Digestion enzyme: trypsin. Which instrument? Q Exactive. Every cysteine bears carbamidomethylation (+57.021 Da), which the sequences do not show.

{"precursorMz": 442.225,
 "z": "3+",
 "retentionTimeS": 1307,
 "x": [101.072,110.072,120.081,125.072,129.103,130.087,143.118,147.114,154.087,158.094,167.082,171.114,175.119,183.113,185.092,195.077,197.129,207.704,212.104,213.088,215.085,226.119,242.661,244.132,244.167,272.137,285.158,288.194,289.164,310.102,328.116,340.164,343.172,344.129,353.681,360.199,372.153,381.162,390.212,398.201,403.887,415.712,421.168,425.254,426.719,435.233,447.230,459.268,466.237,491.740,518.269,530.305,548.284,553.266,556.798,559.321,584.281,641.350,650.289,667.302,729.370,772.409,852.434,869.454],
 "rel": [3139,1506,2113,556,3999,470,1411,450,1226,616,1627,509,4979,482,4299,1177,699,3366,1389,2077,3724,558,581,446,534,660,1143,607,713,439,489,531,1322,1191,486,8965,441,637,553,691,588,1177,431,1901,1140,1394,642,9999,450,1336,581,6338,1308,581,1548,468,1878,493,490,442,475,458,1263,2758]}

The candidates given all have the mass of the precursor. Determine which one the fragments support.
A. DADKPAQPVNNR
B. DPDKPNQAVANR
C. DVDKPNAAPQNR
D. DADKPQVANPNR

The answer is B. Matched fragment ions of the b and y series: 2 for A, 13 for B, 2 for C and 2 for D.

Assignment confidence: high
Fragment matches: 101.07: imm. Q, 143.12: int AV-CO, 158.09: y(1)-NH3, 171.11: int AV, 175.12: y(1), 185.09: a(2), 195.08: b(2)-H2O, 212.10: int PN, 213.09: b(2), 244.13: int DK, 272.14: y(2)-NH3, 285.16: int VAN, 289.16: y(2), 310.10: b(3)-H2O, 328.12: b(3), 340.16: int PNQ, 343.17: y(3)-NH3, 360.20: y(3), 426.72: y(8)-NH3^2, 435.23: y(8)^2, 459.27: y(4), 530.31: y(5), 548.28: y(10)-NH3^2, 553.27: b(5), 556.80: y(10)^2, 650.29: b(6)-NH3, 667.30: b(6), 772.41: y(7), 852.43: y(8)-NH3, 869.45: y(8)